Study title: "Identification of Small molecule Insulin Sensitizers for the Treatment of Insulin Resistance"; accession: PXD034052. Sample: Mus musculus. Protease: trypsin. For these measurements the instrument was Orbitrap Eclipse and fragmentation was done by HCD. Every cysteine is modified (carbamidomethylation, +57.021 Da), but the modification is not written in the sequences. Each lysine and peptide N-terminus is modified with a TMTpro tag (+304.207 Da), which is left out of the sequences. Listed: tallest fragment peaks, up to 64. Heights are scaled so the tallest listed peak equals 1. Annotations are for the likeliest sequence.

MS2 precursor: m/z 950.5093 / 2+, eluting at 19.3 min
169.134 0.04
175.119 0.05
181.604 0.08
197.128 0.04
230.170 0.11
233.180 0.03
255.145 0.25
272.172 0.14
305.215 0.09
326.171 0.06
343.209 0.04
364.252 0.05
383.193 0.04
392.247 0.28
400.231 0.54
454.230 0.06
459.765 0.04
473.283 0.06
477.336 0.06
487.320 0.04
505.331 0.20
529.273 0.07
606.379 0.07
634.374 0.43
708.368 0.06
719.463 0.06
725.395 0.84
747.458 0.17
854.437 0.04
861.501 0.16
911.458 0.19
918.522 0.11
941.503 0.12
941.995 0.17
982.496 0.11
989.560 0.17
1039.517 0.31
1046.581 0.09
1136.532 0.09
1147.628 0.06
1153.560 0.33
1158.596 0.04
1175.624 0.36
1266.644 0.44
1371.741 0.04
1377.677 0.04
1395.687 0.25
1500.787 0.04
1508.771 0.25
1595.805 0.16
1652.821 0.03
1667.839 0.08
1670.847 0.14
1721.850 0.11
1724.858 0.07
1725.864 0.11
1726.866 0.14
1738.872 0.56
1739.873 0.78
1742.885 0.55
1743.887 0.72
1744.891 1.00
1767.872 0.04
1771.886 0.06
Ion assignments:
ion	m/z
y1	175.119
y2	272.172
y3	343.209
y4	400.231
y5	529.273
y7	725.395
y8	854.437
y9	911.458
y10	982.496
y11	1039.517
y12	1153.560
y13	1266.644
y14	1395.687
y15	1508.771
b1	392.247
b2	505.331
b3	634.374
b4	747.458
b5	861.501
b6	918.522
b7	989.560
b8	1046.581
b9	1175.624
b11	1371.741
b12	1500.787
y2-NH3	255.145
y7-NH3	708.368
y12-NH3	1136.532
y14-H2O	1377.677
b2-H2O	487.320
b9-NH3	1158.596
a1	364.252
a2	477.336
a3	606.379
a4	719.463
a9	1147.628
p-H2O^2	941.503
p-NH3^2	941.995
internal PV-CO	169.134
internal PV	197.128
internal EPV	326.171
internal GEPV	383.193
internal PVEGA	454.230
cleaved tag	305.215
Top hit: SLELNGAGEPVEGAPR, confident, 99%
Mods: only the fixed ones
Elemental formula: C75[13C]7H135N21[15N]2O28
Error: +0.9 ppm
Backbone bonds with an ion: 14 of 15
From protein: Striatin-4 (Strn4, P58404)
Taxon: Mus musculus
Precursor neutral mass: 1899.004 Da
Order taken from the database: P10-V11